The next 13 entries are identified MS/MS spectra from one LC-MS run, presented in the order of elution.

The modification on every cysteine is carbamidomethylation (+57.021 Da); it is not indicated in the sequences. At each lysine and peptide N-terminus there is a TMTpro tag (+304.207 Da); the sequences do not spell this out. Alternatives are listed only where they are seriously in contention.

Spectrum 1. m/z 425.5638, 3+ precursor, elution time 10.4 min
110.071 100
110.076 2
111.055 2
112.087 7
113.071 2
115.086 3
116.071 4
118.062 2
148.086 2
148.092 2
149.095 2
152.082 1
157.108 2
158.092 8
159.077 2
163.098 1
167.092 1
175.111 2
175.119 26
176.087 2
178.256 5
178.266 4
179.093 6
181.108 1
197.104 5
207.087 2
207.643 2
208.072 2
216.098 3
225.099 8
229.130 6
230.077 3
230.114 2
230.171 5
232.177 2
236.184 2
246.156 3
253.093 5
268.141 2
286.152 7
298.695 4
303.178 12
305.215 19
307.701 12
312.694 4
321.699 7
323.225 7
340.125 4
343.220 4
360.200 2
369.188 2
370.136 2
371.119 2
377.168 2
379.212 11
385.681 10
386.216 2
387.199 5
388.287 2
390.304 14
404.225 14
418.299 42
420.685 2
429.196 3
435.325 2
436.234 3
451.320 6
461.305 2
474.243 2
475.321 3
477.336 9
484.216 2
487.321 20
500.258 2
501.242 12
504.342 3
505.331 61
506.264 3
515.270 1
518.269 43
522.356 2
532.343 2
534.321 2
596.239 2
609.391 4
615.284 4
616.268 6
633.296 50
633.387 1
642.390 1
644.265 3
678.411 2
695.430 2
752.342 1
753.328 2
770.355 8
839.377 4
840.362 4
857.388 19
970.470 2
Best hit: LSHDNTGAR
ID confidence: 99%
Matched peaks:
110.071 → immonium H
112.087 → immonium R-NH3
157.108 → y1-H2O
158.092 → y1-NH3
159.077 → internal TG
175.119 → y1
197.104 → internal SH-CO
207.087 → internal SH-H2O
216.098 → internal NT
225.099 → internal SH
229.130 → y2-NH3
230.077 → internal DN
230.114 → internal TGA
246.156 → y2
253.093 → internal HD
286.152 → y3-NH3
303.178 → y3
305.215 → tag ion
312.694 → b3-H2O 2+
321.699 → b3 2+
340.125 → internal SHD
377.168 → y7-NH3 2+
379.212 → b4 2+
385.681 → y7 2+
386.216 → y4-H2O
387.199 → y4-NH3
390.304 → a1
404.225 → y4
418.299 → b1
420.685 → y8-NH3 2+
429.196 → y8 2+
436.234 → b5 2+
477.336 → a2
487.321 → b2-H2O
500.258 → y5-H2O
501.242 → y5-NH3
505.331 → b2
506.264 → b7-H2O 2+
515.270 → b7 2+
518.269 → y5
615.284 → y6-H2O
616.268 → y6-NH3
633.296 → y6
642.390 → b3
752.342 → y7-H2O
753.328 → y7-NH3
770.355 → y7
839.377 → y8-H2O
840.362 → y8-NH3
857.388 → y8

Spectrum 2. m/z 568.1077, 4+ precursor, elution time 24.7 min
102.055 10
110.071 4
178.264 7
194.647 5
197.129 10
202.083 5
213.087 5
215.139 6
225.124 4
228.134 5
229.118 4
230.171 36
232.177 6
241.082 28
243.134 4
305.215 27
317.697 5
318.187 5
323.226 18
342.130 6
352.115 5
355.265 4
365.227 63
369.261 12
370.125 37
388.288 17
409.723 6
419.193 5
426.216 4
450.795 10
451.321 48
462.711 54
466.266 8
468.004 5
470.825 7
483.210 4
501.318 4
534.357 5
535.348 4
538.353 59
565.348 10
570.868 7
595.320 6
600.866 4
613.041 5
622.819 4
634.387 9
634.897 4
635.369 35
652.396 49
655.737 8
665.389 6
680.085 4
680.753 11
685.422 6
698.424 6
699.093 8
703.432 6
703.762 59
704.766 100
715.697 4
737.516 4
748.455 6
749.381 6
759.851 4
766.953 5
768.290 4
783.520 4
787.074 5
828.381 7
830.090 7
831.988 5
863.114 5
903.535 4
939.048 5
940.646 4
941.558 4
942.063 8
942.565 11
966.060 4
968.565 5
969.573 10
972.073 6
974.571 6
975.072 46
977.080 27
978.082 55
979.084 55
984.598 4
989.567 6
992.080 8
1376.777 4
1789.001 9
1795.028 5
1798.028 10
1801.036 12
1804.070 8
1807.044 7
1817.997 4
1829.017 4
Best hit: KYTQAEGKK
ID confidence: 90%
Matched peaks:
102.055 → immonium E
305.215 → tag ion
369.261 → b1 2+
450.795 → b2 2+
451.321 → y1
470.825 → y3 2+
501.318 → b3 2+
535.348 → y4 2+
565.348 → b4 2+
570.868 → y5 2+
600.866 → b5 2+
634.897 → y6 2+
665.389 → b6 2+
685.422 → y7 2+
737.516 → b1
766.953 → y8 2+
940.646 → y3
984.598 → b3-NH3

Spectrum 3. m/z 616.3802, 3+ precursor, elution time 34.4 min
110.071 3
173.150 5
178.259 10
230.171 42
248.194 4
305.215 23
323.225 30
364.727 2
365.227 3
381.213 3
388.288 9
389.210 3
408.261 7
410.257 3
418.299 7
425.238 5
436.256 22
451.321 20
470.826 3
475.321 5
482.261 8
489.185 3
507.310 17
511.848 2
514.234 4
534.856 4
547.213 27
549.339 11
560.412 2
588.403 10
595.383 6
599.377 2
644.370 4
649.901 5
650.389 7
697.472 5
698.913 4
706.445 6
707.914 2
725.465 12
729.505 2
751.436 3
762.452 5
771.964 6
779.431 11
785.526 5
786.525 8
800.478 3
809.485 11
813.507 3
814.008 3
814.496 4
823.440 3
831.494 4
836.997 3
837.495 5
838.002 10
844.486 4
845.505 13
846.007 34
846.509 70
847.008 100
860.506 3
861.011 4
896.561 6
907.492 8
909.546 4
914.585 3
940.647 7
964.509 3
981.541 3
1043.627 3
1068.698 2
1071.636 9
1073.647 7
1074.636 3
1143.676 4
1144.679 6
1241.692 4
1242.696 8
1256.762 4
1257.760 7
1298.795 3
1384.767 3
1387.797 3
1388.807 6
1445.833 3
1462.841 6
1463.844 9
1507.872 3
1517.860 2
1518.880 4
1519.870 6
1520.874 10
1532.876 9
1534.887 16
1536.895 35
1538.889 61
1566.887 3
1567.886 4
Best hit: MLTEQGKK
ID confidence: 90%
Matched peaks:
305.215 → tag ion
408.261 → a1
436.256 → b1
451.321 → y1
470.826 → y3 2+
534.856 → y4 2+
549.339 → b2
599.377 → y5 2+
649.901 → y6 2+
650.389 → b3
698.913 → b7 2+
706.445 → y7 2+
751.436 → a4
779.431 → b4
907.492 → b5
940.647 → y3
964.509 → b6
1068.698 → y4
1298.795 → y6

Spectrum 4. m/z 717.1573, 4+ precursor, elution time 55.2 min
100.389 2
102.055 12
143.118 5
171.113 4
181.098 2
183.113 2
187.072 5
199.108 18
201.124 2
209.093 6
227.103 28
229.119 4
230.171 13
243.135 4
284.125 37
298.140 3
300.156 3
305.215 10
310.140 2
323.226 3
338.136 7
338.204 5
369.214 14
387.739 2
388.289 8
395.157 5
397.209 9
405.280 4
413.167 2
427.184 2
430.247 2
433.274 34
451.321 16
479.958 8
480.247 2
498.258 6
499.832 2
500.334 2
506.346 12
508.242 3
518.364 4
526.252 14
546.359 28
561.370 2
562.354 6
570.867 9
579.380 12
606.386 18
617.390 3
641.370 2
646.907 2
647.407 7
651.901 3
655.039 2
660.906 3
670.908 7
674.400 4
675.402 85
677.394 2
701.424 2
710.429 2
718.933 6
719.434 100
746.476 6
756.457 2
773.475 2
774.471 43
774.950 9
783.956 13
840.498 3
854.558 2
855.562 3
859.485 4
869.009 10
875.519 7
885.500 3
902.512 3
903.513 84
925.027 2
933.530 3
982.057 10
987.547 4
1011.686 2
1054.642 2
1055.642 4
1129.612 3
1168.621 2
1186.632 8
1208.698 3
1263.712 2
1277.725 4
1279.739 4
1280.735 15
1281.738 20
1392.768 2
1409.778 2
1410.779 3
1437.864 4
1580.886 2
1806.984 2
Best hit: QLEVEPEGLEPEAEKQK
ID confidence: 99%
Matched peaks:
102.055 → immonium E
143.118 → internal GL-CO
171.113 → internal GL
187.072 → internal EG
199.108 → internal EP-CO
201.124 → internal EV-CO
209.093 → internal EP-H2O
227.103 → internal EP
229.119 → internal EV
243.135 → internal LE
284.125 → internal PEG
298.140 → internal PEA
300.156 → internal EGL
305.215 → tag ion
397.209 → internal PEGL
405.280 → a1
413.167 → internal EPEG
427.184 → internal EPEA
433.274 → b1
451.321 → y1
479.958 → y7 3+
506.346 → y3 2+
518.364 → a2
526.252 → internal PEGLE
546.359 → b2
561.370 → y2-H2O
562.354 → y2-NH3
570.867 → y4 2+
579.380 → y2
606.386 → y5 2+
647.407 → a3
655.039 → y12 3+
670.908 → y6 2+
675.402 → b3
710.429 → y7-H2O 2+
719.434 → y7 2+
746.476 → a4
756.457 → b4-H2O
774.471 → b4
774.950 → y8-H2O 2+
783.956 → y8 2+
840.498 → y9 2+
859.485 → internal PEAEK
869.009 → y10 2+
875.519 → a5
885.500 → b5-H2O
903.513 → b5
933.530 → y11 2+
982.057 → y12 2+
987.547 → internal PEAEKQ
1011.686 → y3
1129.612 → b7
1168.621 → b8-H2O
1186.632 → b8
1437.864 → y7

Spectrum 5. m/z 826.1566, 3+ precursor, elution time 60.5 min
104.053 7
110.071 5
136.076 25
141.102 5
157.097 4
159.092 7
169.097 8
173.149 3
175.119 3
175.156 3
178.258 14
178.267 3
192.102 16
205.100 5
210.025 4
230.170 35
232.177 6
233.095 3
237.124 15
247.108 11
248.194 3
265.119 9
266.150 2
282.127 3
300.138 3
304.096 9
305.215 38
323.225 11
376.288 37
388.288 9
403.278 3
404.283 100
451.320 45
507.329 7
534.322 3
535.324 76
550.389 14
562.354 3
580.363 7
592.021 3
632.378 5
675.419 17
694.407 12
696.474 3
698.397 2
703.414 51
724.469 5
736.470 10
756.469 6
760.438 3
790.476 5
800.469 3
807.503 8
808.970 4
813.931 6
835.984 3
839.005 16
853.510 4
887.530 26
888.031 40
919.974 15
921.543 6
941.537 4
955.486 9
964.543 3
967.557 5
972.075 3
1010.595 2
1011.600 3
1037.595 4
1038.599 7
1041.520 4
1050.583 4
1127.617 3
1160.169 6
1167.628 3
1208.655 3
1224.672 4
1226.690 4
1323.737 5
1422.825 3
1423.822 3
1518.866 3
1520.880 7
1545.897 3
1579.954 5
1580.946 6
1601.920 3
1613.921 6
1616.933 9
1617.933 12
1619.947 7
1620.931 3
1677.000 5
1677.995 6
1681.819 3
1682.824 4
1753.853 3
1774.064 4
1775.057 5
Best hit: VMPAPPPKENAWVK
ID confidence: 99%
Matched peaks:
104.053 → immonium M
141.102 → internal PA-CO
159.092 → immonium W
169.097 → internal PA
266.150 → internal PAP
300.138 → internal MPA
305.215 → tag ion
376.288 → a1
404.283 → b1
451.320 → y1
507.329 → a2
535.324 → b2
550.389 → y2
562.354 → internal KE
632.378 → b3
675.419 → a4
703.414 → b4
724.469 → internal PPPK
736.470 → y3
790.476 → y8 2+
800.469 → b5
807.503 → y4
839.005 → y9 2+
853.510 → internal PPPKE
887.530 → y10 2+
888.031 → y10 2+ isotope
921.543 → y5
941.537 → internal PPKENA
967.557 → internal PPPKEN
1050.583 → y6
1579.954 → y8
1580.946 → y8 isotope
1677.000 → y9
1677.995 → y9 isotope
1774.064 → y10
1775.057 → y10 isotope

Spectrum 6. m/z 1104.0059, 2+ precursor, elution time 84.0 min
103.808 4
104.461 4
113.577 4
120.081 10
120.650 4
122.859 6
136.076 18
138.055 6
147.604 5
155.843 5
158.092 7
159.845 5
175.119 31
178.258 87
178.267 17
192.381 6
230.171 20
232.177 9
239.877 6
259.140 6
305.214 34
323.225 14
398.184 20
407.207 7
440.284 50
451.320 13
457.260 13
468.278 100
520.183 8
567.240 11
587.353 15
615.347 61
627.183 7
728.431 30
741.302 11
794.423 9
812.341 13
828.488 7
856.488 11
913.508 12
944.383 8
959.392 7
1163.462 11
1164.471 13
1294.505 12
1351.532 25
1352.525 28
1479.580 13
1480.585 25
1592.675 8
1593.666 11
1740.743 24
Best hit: YFLQGMGYMASSCMTR
ID confidence: 99%
Matched peaks:
120.081 → immonium F
136.076 → immonium Y
158.092 → y1-NH3
175.119 → y1
259.140 → y2-NH3
305.214 → tag ion
407.207 → y3
440.284 → a1
468.278 → b1
567.240 → y4
587.353 → a2
615.347 → b2
728.431 → b3
741.302 → y6
812.341 → y7
856.488 → b4
913.508 → b5
1163.462 → y10
1164.471 → y10 isotope
1294.505 → y11
1351.532 → y12
1352.525 → y12 isotope
1479.580 → y13
1592.675 → y14
1593.666 → y14 isotope

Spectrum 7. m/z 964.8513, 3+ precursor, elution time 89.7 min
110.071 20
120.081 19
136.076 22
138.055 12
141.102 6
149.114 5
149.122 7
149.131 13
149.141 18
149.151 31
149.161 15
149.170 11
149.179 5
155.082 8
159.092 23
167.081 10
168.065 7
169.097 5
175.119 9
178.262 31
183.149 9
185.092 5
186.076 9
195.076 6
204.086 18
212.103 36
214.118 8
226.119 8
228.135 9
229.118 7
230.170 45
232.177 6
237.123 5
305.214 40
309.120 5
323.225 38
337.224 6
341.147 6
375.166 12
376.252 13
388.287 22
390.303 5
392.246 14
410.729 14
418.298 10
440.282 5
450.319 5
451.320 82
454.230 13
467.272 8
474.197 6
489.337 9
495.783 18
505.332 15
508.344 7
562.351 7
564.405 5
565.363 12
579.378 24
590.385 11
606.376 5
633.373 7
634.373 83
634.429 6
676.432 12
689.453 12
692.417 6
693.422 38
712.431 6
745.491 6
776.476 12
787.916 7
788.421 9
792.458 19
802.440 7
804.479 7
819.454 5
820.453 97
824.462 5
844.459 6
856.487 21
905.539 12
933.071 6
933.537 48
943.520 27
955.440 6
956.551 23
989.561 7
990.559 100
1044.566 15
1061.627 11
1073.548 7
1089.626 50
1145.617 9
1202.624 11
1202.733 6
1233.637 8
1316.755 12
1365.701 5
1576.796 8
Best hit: SLEWIGVINPNYGTTSYNQK
ID confidence: 99%
Matched peaks:
136.076 → immonium Y
159.092 → immonium W
212.103 → internal NP
228.135 → internal IN
305.214 → tag ion
375.166 → internal PNY
392.246 → b1
451.320 → y1
505.332 → b2
562.351 → y2-NH3
579.378 → y2
606.376 → a3
634.373 → b3
693.422 → y3
792.458 → a4
802.440 → b4-H2O
820.453 → b4
856.487 → y4
905.539 → a5
933.537 → b5
943.520 → y5
990.559 → b6
1044.566 → y6
1061.627 → a7
1089.626 → b7
1145.617 → y7
1202.624 → y8
1316.755 → b9
1365.701 → y9
1576.796 → y11

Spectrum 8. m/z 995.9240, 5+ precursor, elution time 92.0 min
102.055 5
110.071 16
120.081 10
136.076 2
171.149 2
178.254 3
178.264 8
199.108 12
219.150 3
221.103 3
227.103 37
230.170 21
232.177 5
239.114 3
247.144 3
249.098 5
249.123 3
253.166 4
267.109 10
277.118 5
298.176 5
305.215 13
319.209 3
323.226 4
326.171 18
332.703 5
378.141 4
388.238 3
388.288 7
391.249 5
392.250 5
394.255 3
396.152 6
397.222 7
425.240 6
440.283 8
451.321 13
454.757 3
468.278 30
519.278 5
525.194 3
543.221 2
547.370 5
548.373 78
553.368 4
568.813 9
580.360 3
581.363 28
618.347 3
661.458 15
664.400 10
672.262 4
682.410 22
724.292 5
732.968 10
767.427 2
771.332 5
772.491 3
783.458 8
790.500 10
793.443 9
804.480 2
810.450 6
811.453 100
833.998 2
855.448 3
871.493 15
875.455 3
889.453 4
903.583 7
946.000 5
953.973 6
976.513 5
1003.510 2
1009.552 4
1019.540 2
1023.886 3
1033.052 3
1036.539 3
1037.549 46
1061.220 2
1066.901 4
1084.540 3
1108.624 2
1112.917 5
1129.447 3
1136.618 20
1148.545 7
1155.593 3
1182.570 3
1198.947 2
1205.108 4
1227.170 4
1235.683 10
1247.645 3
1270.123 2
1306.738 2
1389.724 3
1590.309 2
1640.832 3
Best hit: YITEPEVVFEEHEVNEDIRPMTAFESDKEIELPK
ID confidence: 99%
Matched peaks:
102.055 → immonium E
110.071 → immonium H
120.081 → immonium F
136.076 → immonium Y
199.108 → internal EP-CO
219.150 → internal VF-CO
227.103 → internal EP
239.114 → internal EH-CO
247.144 → internal VF
249.098 → internal EH-H2O
249.123 → internal FE-CO
267.109 → internal EH
277.118 → internal FE
305.215 → tag ion
326.171 → internal PEV
378.141 → internal EEH-H2O
396.152 → internal EEH
425.240 → internal PEVV
440.283 → a1
451.321 → y1
468.278 → b1
525.194 → internal EEHE
543.221 → internal FEEH
548.373 → y2
553.368 → a2
581.363 → b2
661.458 → y3
664.400 → b3-H2O
682.410 → b3
732.968 → y7 2+
772.491 → y4-H2O
783.458 → a4
790.500 → y4
793.443 → b4-H2O
804.480 → internal KEIE
811.453 → b4
833.998 → y9 2+
871.493 → y17 3+
889.453 → b12 2+
903.583 → y5
953.973 → b13 2+
1003.510 → b14 2+
1009.552 → a6
1019.540 → b6-H2O
1023.886 → y21 3+
1037.549 → b6
1066.901 → y22 3+
1108.624 → a7
1136.618 → b7
1155.593 → y24 3+
1182.570 → b17 2+
1235.683 → b8
1247.645 → y26 3+
1306.738 → y17 2+
1640.832 → b11

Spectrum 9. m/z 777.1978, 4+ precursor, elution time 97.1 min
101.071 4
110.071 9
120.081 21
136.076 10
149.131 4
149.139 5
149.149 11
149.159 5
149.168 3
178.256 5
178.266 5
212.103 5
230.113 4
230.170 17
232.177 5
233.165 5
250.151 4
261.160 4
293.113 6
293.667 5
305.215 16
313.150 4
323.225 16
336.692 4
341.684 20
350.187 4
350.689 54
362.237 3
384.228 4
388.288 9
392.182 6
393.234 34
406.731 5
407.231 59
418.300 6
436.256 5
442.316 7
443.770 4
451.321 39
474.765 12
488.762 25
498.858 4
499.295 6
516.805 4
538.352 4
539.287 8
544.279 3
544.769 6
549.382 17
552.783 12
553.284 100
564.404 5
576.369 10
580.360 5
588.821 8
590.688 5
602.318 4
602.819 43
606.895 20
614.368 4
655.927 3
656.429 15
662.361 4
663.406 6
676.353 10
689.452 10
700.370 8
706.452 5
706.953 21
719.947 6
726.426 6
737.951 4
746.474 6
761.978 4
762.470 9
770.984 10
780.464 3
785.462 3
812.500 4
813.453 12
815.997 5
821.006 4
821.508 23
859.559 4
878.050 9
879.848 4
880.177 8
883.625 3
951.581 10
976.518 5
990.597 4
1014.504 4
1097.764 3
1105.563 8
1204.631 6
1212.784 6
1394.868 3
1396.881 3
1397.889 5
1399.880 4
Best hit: GHSNIYEVFLTQTVDTLKK
ID confidence: 99%
Matched peaks:
101.071 → immonium Q
110.071 → immonium H
120.081 → immonium F
136.076 → immonium Y
212.103 → internal TQ-H2O
230.113 → internal TQ
233.165 → internal FL-CO
250.151 → b2 2+
261.160 → internal FL
293.113 → internal YE
293.667 → b3 2+
305.215 → tag ion
341.684 → b4-H2O 2+
350.689 → b4 2+
362.237 → b1
392.182 → internal YEV
407.231 → b5 2+
442.316 → y2 2+
451.321 → y1
488.762 → b6 2+
498.858 → y3 2+
499.295 → b2
544.279 → b7-H2O 2+
544.769 → b7-NH3 2+
549.382 → y4 2+
553.284 → b7 2+
602.819 → b8 2+
606.895 → y5 2+
656.429 → y6 2+
676.353 → b9 2+
700.370 → b4
706.953 → y7 2+
761.978 → y8-H2O 2+
762.470 → y8-NH3 2+
770.984 → y8 2+
785.462 → a5
812.500 → y9-H2O 2+
813.453 → b5
821.508 → y9 2+
878.050 → y10 2+
883.625 → y2
951.581 → y11 2+
976.518 → b6
1097.764 → y4
1105.563 → b7
1204.631 → b8
1212.784 → y5

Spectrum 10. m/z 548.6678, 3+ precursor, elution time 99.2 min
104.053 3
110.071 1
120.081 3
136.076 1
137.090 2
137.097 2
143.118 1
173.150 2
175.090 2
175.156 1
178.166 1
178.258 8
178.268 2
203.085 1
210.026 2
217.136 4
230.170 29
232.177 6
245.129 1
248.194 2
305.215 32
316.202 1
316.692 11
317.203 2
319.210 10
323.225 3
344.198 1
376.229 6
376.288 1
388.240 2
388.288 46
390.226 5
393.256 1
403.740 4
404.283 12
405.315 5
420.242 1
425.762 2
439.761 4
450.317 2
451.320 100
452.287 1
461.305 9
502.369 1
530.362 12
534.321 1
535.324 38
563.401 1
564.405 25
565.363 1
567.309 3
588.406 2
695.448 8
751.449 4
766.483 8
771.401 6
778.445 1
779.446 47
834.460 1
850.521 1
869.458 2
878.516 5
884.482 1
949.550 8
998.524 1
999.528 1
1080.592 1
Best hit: VMPFVAMIK
ID confidence: 99%
Matched peaks:
104.053 → immonium M
120.081 → immonium F
175.090 → internal AM-CO
203.085 → internal AM
217.136 → internal PF-CO
245.129 → internal PF
305.215 → tag ion
344.198 → internal PFV
376.288 → a1
404.283 → b1
451.320 → y1
535.324 → b2
564.405 → y2
695.448 → y3
751.449 → a4
766.483 → y4
779.446 → b4
850.521 → a5
878.516 → b5
949.550 → b6
1080.592 → b7

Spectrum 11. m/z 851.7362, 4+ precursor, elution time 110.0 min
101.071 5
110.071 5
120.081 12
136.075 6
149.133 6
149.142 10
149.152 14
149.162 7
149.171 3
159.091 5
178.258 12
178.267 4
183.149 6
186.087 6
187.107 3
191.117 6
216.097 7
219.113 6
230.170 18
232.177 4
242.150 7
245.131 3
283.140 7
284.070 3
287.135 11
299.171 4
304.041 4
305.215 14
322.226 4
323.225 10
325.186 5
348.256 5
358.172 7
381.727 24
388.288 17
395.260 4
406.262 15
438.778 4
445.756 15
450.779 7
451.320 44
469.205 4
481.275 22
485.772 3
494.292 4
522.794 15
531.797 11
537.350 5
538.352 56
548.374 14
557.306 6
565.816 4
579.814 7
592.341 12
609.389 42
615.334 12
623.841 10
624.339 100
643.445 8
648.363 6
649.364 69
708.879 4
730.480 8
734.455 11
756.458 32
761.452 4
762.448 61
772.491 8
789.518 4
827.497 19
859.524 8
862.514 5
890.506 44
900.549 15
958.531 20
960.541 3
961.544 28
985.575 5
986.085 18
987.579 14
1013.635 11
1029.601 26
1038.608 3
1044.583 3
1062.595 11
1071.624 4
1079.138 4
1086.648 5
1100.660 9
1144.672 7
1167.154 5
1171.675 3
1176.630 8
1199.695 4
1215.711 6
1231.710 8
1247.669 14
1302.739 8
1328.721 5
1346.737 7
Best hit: TWGLQATNAVSPLKEQIMAFASK
ID confidence: 99%
Matched peaks:
101.071 → immonium Q
120.081 → immonium F
159.091 → immonium W
186.087 → internal NA
187.107 → internal VS
191.117 → internal AF-CO
216.097 → internal TN
219.113 → internal AF
242.150 → internal LQ
245.131 → internal IM
287.135 → internal ATN
299.171 → internal GLQ
305.215 → tag ion
358.172 → internal ATNA
406.262 → b1
451.320 → y1
538.352 → y2
592.341 → b2
609.389 → y3
643.445 → internal PLK
649.364 → b3
730.480 → internal SPLK
734.455 → a4
756.458 → y4
762.448 → b4
772.491 → internal PLKE
827.497 → y5
862.514 → a5
890.506 → b5
900.549 → internal PLKEQ
958.531 → y6
961.544 → b6
986.085 → y12 2+
1013.635 → internal PLKEQI
1029.601 → y13 2+
1038.608 → b14 2+
1044.583 → b7-H2O
1062.595 → b7
1071.624 → y7
1079.138 → y14 2+
1167.154 → b16 2+
1171.675 → y16 2+
1176.630 → b8
1247.669 → b9
1328.721 → y9
1346.737 → b10

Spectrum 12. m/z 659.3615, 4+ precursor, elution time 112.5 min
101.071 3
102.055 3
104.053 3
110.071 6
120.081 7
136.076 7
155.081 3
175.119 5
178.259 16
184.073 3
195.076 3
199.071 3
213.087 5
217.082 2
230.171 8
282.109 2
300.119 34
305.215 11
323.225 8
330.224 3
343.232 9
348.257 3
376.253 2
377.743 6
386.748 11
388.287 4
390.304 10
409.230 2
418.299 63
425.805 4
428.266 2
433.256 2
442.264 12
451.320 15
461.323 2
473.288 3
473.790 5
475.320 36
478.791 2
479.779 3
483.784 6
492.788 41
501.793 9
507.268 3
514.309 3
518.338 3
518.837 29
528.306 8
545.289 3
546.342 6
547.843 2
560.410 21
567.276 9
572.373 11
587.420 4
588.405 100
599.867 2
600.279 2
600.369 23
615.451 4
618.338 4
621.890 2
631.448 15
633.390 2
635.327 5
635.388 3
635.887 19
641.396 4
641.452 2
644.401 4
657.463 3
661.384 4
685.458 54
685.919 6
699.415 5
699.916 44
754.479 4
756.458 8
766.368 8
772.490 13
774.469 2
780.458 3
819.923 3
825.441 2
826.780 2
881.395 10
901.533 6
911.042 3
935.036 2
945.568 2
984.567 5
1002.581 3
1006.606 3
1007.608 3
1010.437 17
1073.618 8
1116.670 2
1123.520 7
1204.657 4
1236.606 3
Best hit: IKADYAQLLEDMQNAFR
ID confidence: 99%
Matched peaks:
101.071 → immonium Q
102.055 → immonium E
104.053 → immonium M
120.081 → immonium F
136.076 → immonium Y
175.119 → y1
305.215 → tag ion
390.304 → a1
418.299 → b1
425.805 → b2 2+
461.323 → b3 2+
507.268 → y4
518.837 → b4 2+
600.369 → b5 2+
635.327 → y5
635.887 → b6 2+
699.916 → b7 2+
756.458 → b8 2+
766.368 → y6
881.395 → y7
935.036 → b11 2+
1010.437 → y8
1123.520 → y9
1236.606 → y10

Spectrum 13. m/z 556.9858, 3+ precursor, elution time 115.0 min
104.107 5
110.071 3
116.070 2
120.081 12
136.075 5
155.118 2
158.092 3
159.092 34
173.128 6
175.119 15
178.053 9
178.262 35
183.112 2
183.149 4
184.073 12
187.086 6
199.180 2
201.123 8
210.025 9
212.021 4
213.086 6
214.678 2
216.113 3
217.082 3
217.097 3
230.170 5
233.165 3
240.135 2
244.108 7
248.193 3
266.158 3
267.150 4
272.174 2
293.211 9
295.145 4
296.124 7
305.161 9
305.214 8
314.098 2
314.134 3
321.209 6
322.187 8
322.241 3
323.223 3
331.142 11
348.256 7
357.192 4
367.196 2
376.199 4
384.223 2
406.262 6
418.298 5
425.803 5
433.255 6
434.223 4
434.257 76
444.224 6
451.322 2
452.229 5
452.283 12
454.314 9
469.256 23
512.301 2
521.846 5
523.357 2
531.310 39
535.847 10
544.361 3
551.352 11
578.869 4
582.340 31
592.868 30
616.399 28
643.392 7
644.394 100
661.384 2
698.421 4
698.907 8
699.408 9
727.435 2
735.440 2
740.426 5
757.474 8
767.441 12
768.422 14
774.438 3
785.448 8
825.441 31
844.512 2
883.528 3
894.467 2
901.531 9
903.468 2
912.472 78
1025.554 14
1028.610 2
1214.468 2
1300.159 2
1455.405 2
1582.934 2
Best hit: EPLISGWLFFR
ID confidence: 99%
Matched peaks:
120.081 → immonium F
158.092 → y1-NH3
159.092 → immonium W
173.128 → internal IS-CO
175.119 → y1
183.112 → internal IS-H2O
201.123 → internal IS
216.113 → internal GW-CO
244.108 → internal GW
267.150 → internal FF-CO
295.145 → internal FF
305.161 → y2-NH3
305.214 → tag ion
322.187 → y2
331.142 → internal SGW
357.192 → internal GWL
376.199 → y5-NH3 2+
406.262 → a1
434.257 → b1
444.224 → internal ISGW
452.229 → y3-NH3
469.256 → y3
531.310 → b2
582.340 → y4
616.399 → a3
644.394 → b3
757.474 → b4
768.422 → y5
825.441 → y6
844.512 → b5
883.528 → b6-H2O
894.467 → y7-H2O
901.531 → b6
912.472 → y7
1025.554 → y8

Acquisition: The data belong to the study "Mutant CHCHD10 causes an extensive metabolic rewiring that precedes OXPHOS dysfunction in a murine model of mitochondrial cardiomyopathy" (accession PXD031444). Origin (species): Mus musculus. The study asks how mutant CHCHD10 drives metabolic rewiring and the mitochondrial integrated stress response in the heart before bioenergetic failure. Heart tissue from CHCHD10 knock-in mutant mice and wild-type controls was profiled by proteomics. Conditions of this sample: material: heart. Cleaved with trypsin. Run on Orbitrap Fusion Lumos, fragmented with HCD.